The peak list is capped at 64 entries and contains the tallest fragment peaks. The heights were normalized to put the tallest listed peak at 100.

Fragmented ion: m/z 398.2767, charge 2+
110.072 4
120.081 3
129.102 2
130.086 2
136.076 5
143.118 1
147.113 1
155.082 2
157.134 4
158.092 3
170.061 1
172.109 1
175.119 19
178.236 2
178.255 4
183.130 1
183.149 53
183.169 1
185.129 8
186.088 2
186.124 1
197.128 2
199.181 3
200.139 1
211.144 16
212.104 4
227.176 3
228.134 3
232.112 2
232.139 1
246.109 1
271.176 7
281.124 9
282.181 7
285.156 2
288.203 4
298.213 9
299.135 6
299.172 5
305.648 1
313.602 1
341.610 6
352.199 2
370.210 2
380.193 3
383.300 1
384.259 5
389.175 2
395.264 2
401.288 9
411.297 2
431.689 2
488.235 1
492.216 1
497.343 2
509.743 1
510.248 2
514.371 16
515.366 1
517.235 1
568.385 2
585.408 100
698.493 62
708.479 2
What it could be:
- PLALLLR (firm, 99%)
PTMs: none; Elemental formula: C38H70N10O8; Share of listed intensity explained: 77%; Bond coverage: 6 of 6; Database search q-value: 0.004
Assigned peaks:
110.072 4 (unassigned)
120.081 3 (unassigned)
129.102 2 (unassigned)
130.086 2 (unassigned)
136.076 5 (unassigned)
143.118 1 (unassigned)
147.113 1 (unassigned)
155.082 2 (unassigned)
157.134 4 (int LA-28)
158.092 3 (y1-17)
170.061 1 (unassigned)
172.109 1 (unassigned)
175.119 19 (y1)
178.236 2 (unassigned)
178.255 4 (unassigned)
183.130 1 (unassigned)
183.149 53 (a2)
183.169 1 (unassigned)
185.129 8 (int LA)
186.088 2 (unassigned)
186.124 1 (unassigned)
197.128 2 (unassigned)
199.181 3 (int LL-28)
200.139 1 (unassigned)
211.144 16 (b2)
212.104 4 (unassigned)
227.176 3 (int LL)
228.134 3 (unassigned)
232.112 2 (unassigned)
232.139 1 (unassigned)
246.109 1 (unassigned)
271.176 7 (y2-17)
281.124 9 (unassigned)
282.181 7 (b3)
285.156 2 (unassigned)
288.203 4 (y2)
298.213 9 (int LAL)
299.135 6 (unassigned)
299.172 5 (unassigned)
305.648 1 (unassigned)
313.602 1 (unassigned)
341.610 6 (unassigned)
352.199 2 (unassigned)
370.210 2 (unassigned)
380.193 3 (unassigned)
383.300 1 (unassigned)
384.259 5 (y3-17)
389.175 2 (unassigned)
395.264 2 (b4)
401.288 9 (y3)
411.297 2 (int LALL)
431.689 2 (unassigned)
488.235 1 (unassigned)
492.216 1 (unassigned)
497.343 2 (y4-17)
509.743 1 (unassigned)
510.248 2 (unassigned)
514.371 16 (y4)
515.366 1 (unassigned)
517.235 1 (unassigned)
568.385 2 (y5-17)
585.408 100 (y5)
698.493 62 (y6)
708.479 2 (unassigned)

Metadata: Species sampled: Moorella thermoacetica ATCC 39073. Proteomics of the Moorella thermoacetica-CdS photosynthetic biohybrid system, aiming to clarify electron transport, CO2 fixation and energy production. The sample: strain: ATCC 39073. Proteins were digested with trypsin. The spectra come from Orbitrap Fusion Lumos, and fragmentation was by HCD.